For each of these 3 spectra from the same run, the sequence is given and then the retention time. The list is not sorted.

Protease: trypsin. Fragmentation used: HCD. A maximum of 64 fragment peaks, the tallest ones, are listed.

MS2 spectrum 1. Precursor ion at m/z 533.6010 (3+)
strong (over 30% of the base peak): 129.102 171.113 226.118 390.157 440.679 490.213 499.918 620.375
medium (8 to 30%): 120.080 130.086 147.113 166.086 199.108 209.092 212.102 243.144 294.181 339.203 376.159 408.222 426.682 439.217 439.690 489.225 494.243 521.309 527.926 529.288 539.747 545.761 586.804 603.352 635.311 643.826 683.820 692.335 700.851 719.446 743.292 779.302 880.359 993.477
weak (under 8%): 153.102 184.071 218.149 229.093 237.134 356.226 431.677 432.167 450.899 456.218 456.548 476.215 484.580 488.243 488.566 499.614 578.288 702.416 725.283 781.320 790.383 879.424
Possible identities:
1. TPNNDGSGHVVLNKF: 99%
Peak identities:
y(1): 166.086
y(2): 294.181
y(3): 408.222
y(4): 521.309
y(5): 620.375
y(6): 719.446
y(10)(2+): 529.288
y(11)(2+): 586.804
y(12)(2+): 643.826
y(13)(2+): 700.851
y(14)(3+): 499.918
b(2): 199.108
b(8): 743.292
b(9): 880.359
b(9)(2+): 440.679
b(10)(2+): 490.213
b(11)(2+): 539.747
y(5)-17: 603.352
y(6)-17: 702.416
y(11)-17(2+): 578.288
y(12)-17(2+): 635.311
y(13)-17(2+): 692.335
b(8)-18: 725.283
b(9)-18(2+): 431.677
b(9)-17(2+): 432.167
a(2): 171.113
precursor-17(3+): 527.926
int. PN: 212.102
int. NN: 229.093
int. HV: 237.134
int. NK: 243.144
int. LNK: 356.226
F immonium: 120.080
Elution time: 40.6 minutes

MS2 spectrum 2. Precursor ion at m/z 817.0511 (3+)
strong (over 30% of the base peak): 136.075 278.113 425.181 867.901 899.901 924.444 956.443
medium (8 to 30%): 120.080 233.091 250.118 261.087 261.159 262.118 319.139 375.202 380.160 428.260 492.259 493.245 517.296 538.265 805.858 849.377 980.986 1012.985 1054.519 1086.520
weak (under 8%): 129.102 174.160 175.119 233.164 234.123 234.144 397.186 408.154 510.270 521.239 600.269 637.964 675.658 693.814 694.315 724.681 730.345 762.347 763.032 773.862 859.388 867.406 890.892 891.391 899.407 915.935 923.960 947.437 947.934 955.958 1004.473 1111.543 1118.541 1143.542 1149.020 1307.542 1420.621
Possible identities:
1. YNFLITSSHMQNRYSN(+0.98)GIM(+15.99)R: 90%
Peak identities:
y(1): 175.119
y(4): 492.259
y(6): 694.315
y(11)(2+): 693.814
y(12)(2+): 762.347
y(13)(2+): 805.858
y(14)(2+): 849.377
y(15)(2+): 899.901
y(16)(2+): 956.443
y(17)(2+): 1012.985
y(17)(3+): 675.658
y(18)(2+): 1086.520
y(18)(3+): 724.681
y(19)(2+): 1143.542
b(2): 278.113
b(3): 425.181
b(4): 538.265
y(4)-64: 428.260
y(12)-64(2+): 730.345
y(13)-64(2+): 773.862
y(15)-64(2+): 867.901
y(15)-18(2+): 890.892
y(15)-17(2+): 891.391
y(16)-64(2+): 924.444
y(16)-18(2+): 947.437
y(16)-17(2+): 947.934
y(17)-64(2+): 980.986
y(17)-17(2+): 1004.473
y(18)-64(2+): 1054.519
y(19)-64(2+): 1111.543
b(2)-17: 261.087
b(3)-17: 408.154
b(4)-17: 521.239
a(2): 250.118
a(3): 397.186
a(4): 510.270
int. FL-28: 233.164
int. NF-28: 234.123
int. FL: 261.159
int. NF: 262.118
int. NFL: 375.202
F immonium: 120.080
Y immonium: 136.075
Elution time: 50.8 minutes

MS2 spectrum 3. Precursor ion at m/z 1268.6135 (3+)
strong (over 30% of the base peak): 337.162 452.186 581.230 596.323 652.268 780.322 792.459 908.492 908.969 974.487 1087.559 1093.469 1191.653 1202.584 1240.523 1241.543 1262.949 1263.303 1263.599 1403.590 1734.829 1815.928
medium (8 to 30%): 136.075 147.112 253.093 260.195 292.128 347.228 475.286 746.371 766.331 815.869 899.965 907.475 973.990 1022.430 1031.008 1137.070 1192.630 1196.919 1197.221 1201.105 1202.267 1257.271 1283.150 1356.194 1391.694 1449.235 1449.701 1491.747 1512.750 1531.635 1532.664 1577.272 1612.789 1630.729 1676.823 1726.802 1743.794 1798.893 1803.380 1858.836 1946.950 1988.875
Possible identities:
1. AQHDEAQQNAFYQVLNMPNLNADQRN(+0.98)GFIQSLK: 98%
Peak identities:
y(1): 147.112
y(2): 260.195
y(3): 347.228
y(4): 475.286
y(7): 792.459
y(8): 907.475
y(10): 1191.653
y(10)(2+): 596.323
y(13): 1491.747
y(13)(2+): 746.371
y(16): 1815.928
y(17): 1946.950
y(17)(2+): 973.990
y(18)(2+): 1031.008
y(19)(2+): 1087.559
y(20)(2+): 1137.070
y(21)(2+): 1201.105
y(23)(2+): 1356.194
y(24)(2+): 1391.694
y(26)(2+): 1512.750
y(29)(2+): 1676.823
b(3): 337.162
b(4): 452.186
b(5): 581.230
b(6): 652.268
b(7): 780.322
b(9): 1022.430
b(10): 1093.469
b(11): 1240.523
b(12): 1403.590
b(13): 1531.635
b(13)(2+): 766.331
b(14): 1630.729
b(14)(2+): 815.869
b(15): 1743.794
b(17): 1988.875
y(16)-17: 1798.893
y(16)-17(2+): 899.965
b(15)-17: 1726.802
precursor-17(3+): 1262.949
int. HD: 253.093
int. YQ: 292.128
Y immonium: 136.075
Elution time: 68.5 minutes